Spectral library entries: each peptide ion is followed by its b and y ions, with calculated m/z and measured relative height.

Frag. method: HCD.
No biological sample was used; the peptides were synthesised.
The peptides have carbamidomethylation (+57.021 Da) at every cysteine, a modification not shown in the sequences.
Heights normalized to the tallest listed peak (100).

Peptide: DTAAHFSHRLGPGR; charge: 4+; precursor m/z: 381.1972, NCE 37
175.119 80 y(1)
217.082 4 b(2)
232.140 5 y(2)
328.204 3 y(6)^2
329.193 7 y(3)
386.215 19 y(4)
388.544 23 y(10)^3
396.733 19 y(7)^2
440.249 47 y(8)^2
499.299 16 y(5)
513.783 100 y(9)^2
582.313 15 y(10)^2
617.831 8 y(11)^2

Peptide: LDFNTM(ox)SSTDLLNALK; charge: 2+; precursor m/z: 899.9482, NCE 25
147.113 16 y(1)
229.118 16 b(2)
260.197 20 y(2)
331.234 20 y(3)
376.187 15 b(3)
445.277 49 y(4)
490.230 22 b(4)
558.361 26 y(5)
591.277 16 b(5)
604.813 5 y(11)^2
655.337 20 y(12)^2
671.445 17 y(6)
712.359 22 y(13)^2
738.313 16 b(6)
785.893 73 y(14)^2
786.472 14 y(7)
825.345 7 b(7)
843.406 8 y(15)^2
887.520 30 y(8)
912.377 2 b(8)
974.552 48 y(9)
1013.424 2 b(9)
1061.584 100 y(10)
1128.451 8 b(10)
1208.619 69 y(11)
1241.535 9 b(11)
1309.667 62 y(12)
1354.620 9 b(12)
1423.710 24 y(13)
1468.662 5 b(13)
1539.700 8 b(14)
1652.784 2 b(15)

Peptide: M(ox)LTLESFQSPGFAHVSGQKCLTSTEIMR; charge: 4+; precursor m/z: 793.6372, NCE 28
175.119 59 y(1)
261.127 82 b(2)
362.174 34 b(3)
619.815 10 y(10)^2
691.333 22 b(6)
707.019 49 y(19)^3
712.355 50 y(12)^2
736.366 49 y(6)
755.871 25 y(13)^2
778.716 14 y(21)^3
779.045 18 b(21)^3
805.405 23 y(14)^2
837.413 42 y(7)
856.749 17 y(23)^3
873.935 29 y(15)^2
875.421 18 b(24)^3
909.453 34 y(16)^2
918.435 15 b(25)^3
950.498 27 y(8)
966.460 17 b(8)
967.459 27 b(18)^2
1011.498 22 y(18)^2
1060.025 100 y(19)^2
1103.541 62 y(20)^2
1110.528 18 y(9)
1167.570 25 y(21)^2
1284.620 13 y(23)^2
1510.735 11 y(13)